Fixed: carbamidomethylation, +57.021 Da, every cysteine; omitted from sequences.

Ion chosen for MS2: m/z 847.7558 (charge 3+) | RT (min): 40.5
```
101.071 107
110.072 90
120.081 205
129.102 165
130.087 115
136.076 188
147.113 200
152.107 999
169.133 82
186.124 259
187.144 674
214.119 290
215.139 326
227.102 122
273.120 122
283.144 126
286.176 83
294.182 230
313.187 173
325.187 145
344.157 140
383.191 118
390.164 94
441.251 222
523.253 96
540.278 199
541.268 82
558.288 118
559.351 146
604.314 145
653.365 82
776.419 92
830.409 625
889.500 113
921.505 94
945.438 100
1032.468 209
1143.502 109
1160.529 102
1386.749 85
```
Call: TIASNAITINGEK[+68.0262]QSDPEYFFK - 0.99
Elemental formula: C115H173N27O38
Calculated mass: 2540.2435 Da
Share of listed intensity explained: 66%
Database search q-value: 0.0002
Protein match: Tyrosine--tRNA ligase (tyrS, P0AGK0)
Position in protein: 378-399
Precursor neutral mass: 2540.246 Da
Explained peaks: {"Q immonium": 101.07, "F immonium": 120.08, "y1-H2O": 129.10, "y1-NH3": 130.09, "Y immonium": 136.08, "y1": 147.11, "a2": 187.14, "b2": 215.14, "int PE": 227.10, "int ASN": 273.12, "b3": 286.18, "y2": 294.18, "int K[+68.0262]Q": 325.19, "int ASNA": 344.16, "int GEK[+68.0262]": 383.19, "int PEY": 390.16, "y3": 441.25, "b6-H2O": 540.28, "b6-NH3": 541.27, "b6": 558.29, "y4": 604.31, "b7-H2O": 653.37, "y6": 830.41, "y7": 945.44, "y8": 1032.47, "y9-NH3": 1143.50, "y9": 1160.53}

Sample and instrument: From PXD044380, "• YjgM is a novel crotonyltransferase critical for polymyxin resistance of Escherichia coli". Sample source (organism): Escherichia coli. Sample conditions: material: whole-cell protein; genotype: wild type; extract: crotonyl-lysine peptide enrichment. Proteolytic enzyme: trypsin. Acquisition: HCD on Q Exactive.